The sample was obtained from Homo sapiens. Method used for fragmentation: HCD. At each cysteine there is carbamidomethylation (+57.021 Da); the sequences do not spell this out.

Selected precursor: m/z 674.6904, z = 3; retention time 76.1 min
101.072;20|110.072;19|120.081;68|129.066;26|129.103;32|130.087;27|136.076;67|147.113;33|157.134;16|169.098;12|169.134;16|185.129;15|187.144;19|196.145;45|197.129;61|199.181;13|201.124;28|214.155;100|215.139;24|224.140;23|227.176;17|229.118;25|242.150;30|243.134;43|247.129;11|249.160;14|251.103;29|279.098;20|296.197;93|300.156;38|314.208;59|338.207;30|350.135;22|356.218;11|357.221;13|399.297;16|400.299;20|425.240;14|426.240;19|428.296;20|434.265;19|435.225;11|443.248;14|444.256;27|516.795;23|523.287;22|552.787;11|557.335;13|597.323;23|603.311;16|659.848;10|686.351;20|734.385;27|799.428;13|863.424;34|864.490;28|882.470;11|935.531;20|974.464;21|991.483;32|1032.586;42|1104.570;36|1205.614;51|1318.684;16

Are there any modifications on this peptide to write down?
Nope.

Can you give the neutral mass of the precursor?
Evaluating 3 × (m/z − 1.00728) gives 2021.049 Da.

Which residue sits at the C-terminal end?
Lysine, K.

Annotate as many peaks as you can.
a1 at 101.072, immonium H at 110.072, y1-H2O at 129.103, y1-NH3 at 130.087, immonium Y at 136.076, y1 at 147.113, int(LA-CO) at 157.134, int(LA) at 185.129, int(LT-CO) at 187.144, int(LT-H2O) at 197.129, int(IL-CO) at 199.181, int(SL) at 201.124, a2 at 214.155, int(LT) at 215.139, b2-H2O at 224.140, int(IL) at 227.176, b2 at 242.150, int(YS) at 251.103, int(DY) at 279.098, int(LAD) at 300.156, b3-NH3 at 338.207, int(ADY) at 350.135, y4 at 434.265, b5-H2O at 523.287, y9^2+ at 552.787, y5 at 597.323, y10^2+ at 603.311, y11^2+ at 659.848, b6-H2O at 686.351, y6 at 734.385, b7-H2O at 799.428, y7 at 863.424, y8-NH3 at 974.464, y8 at 991.483, y9 at 1104.570, y10 at 1205.614, y11 at 1318.684

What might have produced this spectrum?
QILADYLTLQEHYSSLK 99%

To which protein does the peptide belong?
Ornithine transcarbamylase, mitochondrial (OTC, P00480), residues 171 to 187.

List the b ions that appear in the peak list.
b2.

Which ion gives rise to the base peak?
Ion a2 is the peak at m/z 214.155: the first 2 residues (QI), charge 1+, minus CO.

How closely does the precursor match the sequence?
m/z (calc) = 674.6896; error = +1.2 ppm.